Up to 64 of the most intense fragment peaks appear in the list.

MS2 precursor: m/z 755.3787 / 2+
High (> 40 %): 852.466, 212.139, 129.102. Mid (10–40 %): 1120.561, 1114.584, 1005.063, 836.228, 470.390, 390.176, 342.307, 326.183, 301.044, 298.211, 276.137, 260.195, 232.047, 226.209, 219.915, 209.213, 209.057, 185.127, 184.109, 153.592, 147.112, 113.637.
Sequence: M[Oxidation]KNPFGNMSNILK
How sure: 90%
Other contenders: nothing close
Modifications: oxidation on M1
Molecular formula: C65H108N18O19S2
Theoretical neutral mass: 1508.7480 Da
Intensity explained: 37%
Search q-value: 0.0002
Source protein: Nucleoid-associated protein NITMOv2_0205 (ybaB, A0A0K2G6T8)
Assigned peaks: 129.10 (y1-H2O) | 147.11 (y1) | 212.14 (b2-CH4SO) | 260.20 (y2) | 276.14 (b2) | 390.18 (b3) | 1120.56 (y10)

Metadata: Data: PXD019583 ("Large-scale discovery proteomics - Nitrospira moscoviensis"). Organism of origin: Nitrospira moscoviensis. Experimental condition: run type: fraction series; strain: M-1; genome: NZ_CP011801.1; material: cells; medium: NOB mineral salts medium with nitrite; setting: membrane bioreactor, steady state; extract: soluble protein fraction, high pH reversed-phase fractionated; fraction: high pH fraction 7. The protease used was trypsin. Acquired on Q Exactive.